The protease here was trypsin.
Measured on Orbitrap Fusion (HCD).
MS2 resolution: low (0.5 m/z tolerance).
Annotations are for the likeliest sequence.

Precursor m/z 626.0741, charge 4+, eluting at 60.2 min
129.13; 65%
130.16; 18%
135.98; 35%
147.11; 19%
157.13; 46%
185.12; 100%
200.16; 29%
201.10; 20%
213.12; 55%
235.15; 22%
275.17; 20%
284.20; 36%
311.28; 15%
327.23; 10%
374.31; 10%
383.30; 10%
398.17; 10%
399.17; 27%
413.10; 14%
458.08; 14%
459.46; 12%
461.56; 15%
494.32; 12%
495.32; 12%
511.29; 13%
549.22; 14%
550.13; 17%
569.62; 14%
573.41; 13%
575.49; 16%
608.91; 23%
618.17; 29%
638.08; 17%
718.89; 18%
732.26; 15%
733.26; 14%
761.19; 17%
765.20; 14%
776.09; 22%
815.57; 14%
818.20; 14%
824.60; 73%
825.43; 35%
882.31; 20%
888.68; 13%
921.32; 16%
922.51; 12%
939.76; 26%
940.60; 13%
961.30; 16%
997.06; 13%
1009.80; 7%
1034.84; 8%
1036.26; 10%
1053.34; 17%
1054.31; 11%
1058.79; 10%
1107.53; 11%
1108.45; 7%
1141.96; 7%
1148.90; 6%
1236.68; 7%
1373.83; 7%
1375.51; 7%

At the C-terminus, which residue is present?
K, lysine.

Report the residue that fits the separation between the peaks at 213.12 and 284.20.
The two peaks differ by 71.08; this matches alanine (A), residue mass 71.04.

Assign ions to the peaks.
147.11 = y1+ +K, 275.17 = y2+ +K, 374.31 = y3+ +V, 1107.53 = y9+, 776.09 = y13++, 824.60 = y14++ +P, 550.13 = y14+++, 882.31 = y15++ +D, 939.76 = y16++ +D, 1053.34 = y18++ +NI, 213.12 = b2+ +VI, 284.20 = b3+ +A, 511.29 = b5+ +IN, 129.13 = y1-H2O+, 815.57 = y14-H2O++, 494.32 = b5-NH3+, 185.12 = a2+, 618.17 = y5+ or y10++, 1108.45 = y9+ isotope

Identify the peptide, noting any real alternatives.
VIAINIDDPDAEKFNDIEDVKK
P(correct): 99%

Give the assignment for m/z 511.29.
The peak at m/z 511.29 is assigned to b5+, which represents the first 5 residues (VIAIN), charge 1+.